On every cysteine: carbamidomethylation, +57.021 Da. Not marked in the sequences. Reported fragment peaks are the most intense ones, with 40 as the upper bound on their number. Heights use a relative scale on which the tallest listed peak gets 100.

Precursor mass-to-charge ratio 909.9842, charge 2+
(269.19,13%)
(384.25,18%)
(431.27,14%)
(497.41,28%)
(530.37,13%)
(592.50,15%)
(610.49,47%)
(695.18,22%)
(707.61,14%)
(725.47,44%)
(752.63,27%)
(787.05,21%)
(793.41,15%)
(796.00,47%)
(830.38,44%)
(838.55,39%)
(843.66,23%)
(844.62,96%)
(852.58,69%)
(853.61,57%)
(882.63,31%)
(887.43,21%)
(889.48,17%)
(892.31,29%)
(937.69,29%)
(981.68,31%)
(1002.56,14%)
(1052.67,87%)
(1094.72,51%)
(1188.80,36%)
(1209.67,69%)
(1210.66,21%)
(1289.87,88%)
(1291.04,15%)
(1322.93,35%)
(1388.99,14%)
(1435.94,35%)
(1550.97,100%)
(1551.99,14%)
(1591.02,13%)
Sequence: DISDVTK[Label:13C(6)15N(2)]DVIDILDHL
Confidence in the match: 99%
Chemical formula: C73[13C]6H131N17[15N]2O29; Theoretical neutral mass: 1817.9502 Da; Cleavages seen: 15 of 15; Protein match: Adenylate kinase (adk, P65201); Organism: Staphylococcus aureus; Observed mass: 1817.954 Da
Identified fragments: b(14) 1550.97; b(15)++ 844.62; y(11) 1289.87; y(9) 1052.67; b(11) 1209.67; y(15)++ 852.58; b(10) 1094.72; y(5) 610.49; y(14)++ 796.00; y(6) 725.47; y(7) 838.55; y(10) 1188.80; b(12) 1322.93; b(13) 1435.94; b(9) 981.68; b(8) 882.63; y(8) 937.69; y(4) 497.41; y(13)++ 752.63; y(15)-H2O++ 843.66; y(12)++ 695.18; y(14)-H2O++ 787.05; b(11) M+1 1210.66; y(3) 384.25; y(5)-H2O 592.50; y(11) M+1 1291.04; b(14) M+1 1551.99; y(12) 1388.99; b(4) 431.27; y(14) 1591.02; b(5) 530.37; y(2) 269.19

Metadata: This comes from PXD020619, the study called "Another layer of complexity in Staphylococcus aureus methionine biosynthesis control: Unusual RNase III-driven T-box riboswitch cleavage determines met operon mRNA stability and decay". Sample source (organism): Staphylococcus aureus subsp. aureus str. Newman. Enzymatic digestion was performed using trypsin. Fragmentation by CID. MS2 resolution: low (0.5 m/z tolerance).